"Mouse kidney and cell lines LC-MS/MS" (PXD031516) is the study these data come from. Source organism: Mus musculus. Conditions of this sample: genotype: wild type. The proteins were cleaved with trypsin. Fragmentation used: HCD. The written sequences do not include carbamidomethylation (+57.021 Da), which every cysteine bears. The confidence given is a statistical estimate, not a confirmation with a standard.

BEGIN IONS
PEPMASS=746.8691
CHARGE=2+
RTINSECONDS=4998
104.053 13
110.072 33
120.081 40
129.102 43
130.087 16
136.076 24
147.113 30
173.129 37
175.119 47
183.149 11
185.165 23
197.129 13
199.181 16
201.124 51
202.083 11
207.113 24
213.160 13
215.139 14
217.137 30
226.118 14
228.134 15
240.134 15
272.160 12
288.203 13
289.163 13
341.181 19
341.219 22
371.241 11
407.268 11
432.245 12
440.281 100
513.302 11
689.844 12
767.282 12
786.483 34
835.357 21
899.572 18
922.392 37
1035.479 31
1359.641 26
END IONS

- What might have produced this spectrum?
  {"SLASVLSGACDGEVK": "near certain"}

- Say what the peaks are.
  147.113,y1
432.245,y4
835.357,y8
922.392,y9
1035.479,y10
201.124,b2
272.160,b3
129.102,y1-H2O
130.087,y1-NH3
341.181,b4-H2O
173.129,a2

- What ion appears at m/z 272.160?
  m/z 272.160 is b3: the first 3 residues (SLA), charge 1+.

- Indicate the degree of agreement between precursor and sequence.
  We calculate m/z 746.8692, so the error is -0.2 ppm.